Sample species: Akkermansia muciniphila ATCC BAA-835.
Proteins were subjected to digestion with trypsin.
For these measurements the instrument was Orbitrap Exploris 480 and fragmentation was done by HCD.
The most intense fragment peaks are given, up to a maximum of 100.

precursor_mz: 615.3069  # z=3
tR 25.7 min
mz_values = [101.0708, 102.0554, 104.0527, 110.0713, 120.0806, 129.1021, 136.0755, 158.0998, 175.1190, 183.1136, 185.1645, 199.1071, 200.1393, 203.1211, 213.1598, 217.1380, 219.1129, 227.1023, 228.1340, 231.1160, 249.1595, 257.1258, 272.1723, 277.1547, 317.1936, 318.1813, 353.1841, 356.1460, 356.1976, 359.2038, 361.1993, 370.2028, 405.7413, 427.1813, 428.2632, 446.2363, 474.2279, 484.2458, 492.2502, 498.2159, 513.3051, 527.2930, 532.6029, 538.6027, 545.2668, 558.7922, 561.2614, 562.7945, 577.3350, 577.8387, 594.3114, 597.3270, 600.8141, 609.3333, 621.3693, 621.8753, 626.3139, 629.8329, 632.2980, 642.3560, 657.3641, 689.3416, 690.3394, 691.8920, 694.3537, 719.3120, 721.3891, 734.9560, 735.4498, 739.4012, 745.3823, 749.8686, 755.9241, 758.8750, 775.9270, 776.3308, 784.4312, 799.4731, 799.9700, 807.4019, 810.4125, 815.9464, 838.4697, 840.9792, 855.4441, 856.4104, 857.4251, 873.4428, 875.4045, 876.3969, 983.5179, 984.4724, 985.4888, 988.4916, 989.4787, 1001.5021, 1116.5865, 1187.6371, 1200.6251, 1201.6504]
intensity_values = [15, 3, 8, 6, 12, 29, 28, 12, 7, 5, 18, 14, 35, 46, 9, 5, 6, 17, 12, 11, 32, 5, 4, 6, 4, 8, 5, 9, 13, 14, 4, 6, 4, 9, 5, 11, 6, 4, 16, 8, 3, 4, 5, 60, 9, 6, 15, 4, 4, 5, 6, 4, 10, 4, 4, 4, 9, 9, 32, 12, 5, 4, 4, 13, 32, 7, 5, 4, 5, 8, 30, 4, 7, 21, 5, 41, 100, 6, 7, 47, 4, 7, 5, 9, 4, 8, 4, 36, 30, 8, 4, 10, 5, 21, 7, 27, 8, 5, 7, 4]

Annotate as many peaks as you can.
175.12 (y(1)); 272.17 (y(2)); 359.20 (y(3)); 474.23 (y(4)); 545.27 (y(5)); 719.31 (y(6)); 776.33 (y(7)); 875.40 (y(8)); 988.49 (y(9)); 1116.59 (y(10)); 558.79 (y(10)^2); 594.31 (y(11)^2); 629.83 (y(12)^2); 694.35 (y(13)^2); 758.88 (y(14)^2); 807.40 (y(15)^2); 538.60 (y(15)^3); 231.12 (b(2)); 749.87 (y(14)-H2O^2); 203.12 (a(2)); 356.15 (int(PEE)); 427.18 (int(PEEA)); 498.22 (int(PEEAA)); 626.31 (int(PEEAAK)); 102.06 (imm. E); 104.05 (imm. M)

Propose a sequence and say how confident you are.
  MVPEEAAKIVGC[+71.0371]ADSPR	0.90